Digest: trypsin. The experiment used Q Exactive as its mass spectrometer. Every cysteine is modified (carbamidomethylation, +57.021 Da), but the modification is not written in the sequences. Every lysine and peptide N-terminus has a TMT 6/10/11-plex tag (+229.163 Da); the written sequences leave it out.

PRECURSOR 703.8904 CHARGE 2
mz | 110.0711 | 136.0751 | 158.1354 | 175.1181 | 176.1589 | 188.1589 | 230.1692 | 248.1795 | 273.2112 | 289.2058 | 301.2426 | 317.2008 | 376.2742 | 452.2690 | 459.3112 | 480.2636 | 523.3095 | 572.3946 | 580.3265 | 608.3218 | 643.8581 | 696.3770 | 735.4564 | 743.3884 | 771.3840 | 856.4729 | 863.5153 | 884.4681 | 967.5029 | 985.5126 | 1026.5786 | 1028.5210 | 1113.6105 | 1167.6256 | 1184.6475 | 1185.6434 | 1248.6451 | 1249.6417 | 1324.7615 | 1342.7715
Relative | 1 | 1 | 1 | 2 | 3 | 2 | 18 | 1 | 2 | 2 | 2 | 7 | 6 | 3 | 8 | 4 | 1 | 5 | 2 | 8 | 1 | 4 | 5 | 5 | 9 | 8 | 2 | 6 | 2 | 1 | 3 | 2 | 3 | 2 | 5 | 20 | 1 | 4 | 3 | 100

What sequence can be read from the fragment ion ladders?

The precursor is at m/z 703.8904, its charge is 2+, and its neutral mass is 1405.766 Da.

b series from the N-terminal end, starting value H+ (1.007):
b1 317.2008: +316.1935 = S with the terminal +229.16
b2 480.2636: +163.0628 = Y
b3 608.3218: +128.0582 = Q
b4 771.3840: +163.0622 = Y
b5 884.4681: +113.0841 = L/I
From: last b ion; to: whole peptide (MH+ - H2O); difference: 504.29 = maybe K(+229.16) + M(+15.99); order not shown

Reading, N- to C-terminus: SYQYL<gap 504.29> (unresolved stretches are given as masses). Leu and Ile weigh the same, so both are written L.

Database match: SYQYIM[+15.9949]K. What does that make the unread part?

504.29: M[+15.9949]K[+229.1629], 504.293 by calculation
Peptide mass: 1405.768 Da (calculated).

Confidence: high, 99%
Fragment annotation: imm. Y = 136.0751; cleaved tag = 230.1692; a1 = 289.2058; b1 = 317.2008; y1 = 376.2742; a2 = 452.2690; y2-CH4SO = 459.3112; b2 = 480.2636; y2 = 523.3095; y3-CH4SO = 572.3946; a3 = 580.3265; b3 = 608.3218; y4-CH4SO = 735.4564; a4 = 743.3884; b4 = 771.3840; a5 = 856.4729; y5-CH4SO = 863.5153; b5 = 884.4681; b6-CH4SO = 967.5029; y6-CH4SO = 1026.5786